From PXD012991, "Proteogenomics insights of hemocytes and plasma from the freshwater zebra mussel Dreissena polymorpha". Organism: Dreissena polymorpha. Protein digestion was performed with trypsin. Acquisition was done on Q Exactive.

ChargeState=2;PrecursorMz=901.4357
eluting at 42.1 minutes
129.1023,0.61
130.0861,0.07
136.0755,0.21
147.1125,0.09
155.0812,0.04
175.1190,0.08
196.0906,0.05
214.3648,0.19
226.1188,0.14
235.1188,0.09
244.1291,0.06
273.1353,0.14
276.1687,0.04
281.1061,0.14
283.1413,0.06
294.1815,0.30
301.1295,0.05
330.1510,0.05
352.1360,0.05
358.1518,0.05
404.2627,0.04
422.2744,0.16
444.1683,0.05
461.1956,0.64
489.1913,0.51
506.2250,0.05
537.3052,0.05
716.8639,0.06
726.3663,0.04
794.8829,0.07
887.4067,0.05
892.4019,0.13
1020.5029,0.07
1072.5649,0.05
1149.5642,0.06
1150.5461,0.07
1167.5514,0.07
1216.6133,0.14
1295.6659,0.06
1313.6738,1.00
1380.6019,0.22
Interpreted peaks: 129.1023 (y1-H2O) | 130.0861 (y1-NH3) | 136.0755 (immonium Y) | 147.1125 (y1) | 155.0812 (int(PG)) | 235.1188 (int(HP)) | 244.1291 (int(DK)) | 273.1353 (int(YH-CO)) | 276.1687 (y2-H2O) | 294.1815 (y2) | 301.1295 (int(YH)) | 352.1360 (b3) | 358.1518 (int(GYH)) | 404.2627 (y3-H2O) | 422.2744 (y3) | 461.1956 (a4) | 489.1913 (b4) | 506.2250 (int(PGSYT)) | 537.3052 (y4) | 716.8639 (y13-H2O(2+)) | 1072.5649 (y9) | 1216.6133 (y11) | 1295.6659 (y12-H2O) | 1313.6738 (y12) | 1380.6019 (b13)
Candidate: MGYHPGSYTLSADKFK
Confidence: 99%
Competing matches: -
Chemical formula: C82H120N20O24S; Calculated mass: 1800.8505 Da; Precursor mass error: +3.5 ppm; Matched intensity: 78%; Cleavages seen: 8 of 15; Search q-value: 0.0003; Organism: Dreissena polymorpha; Measured neutral mass: 1800.857 Da; Order not fixed by the main ion series: M1-Y3, G6-S7, Y8-A12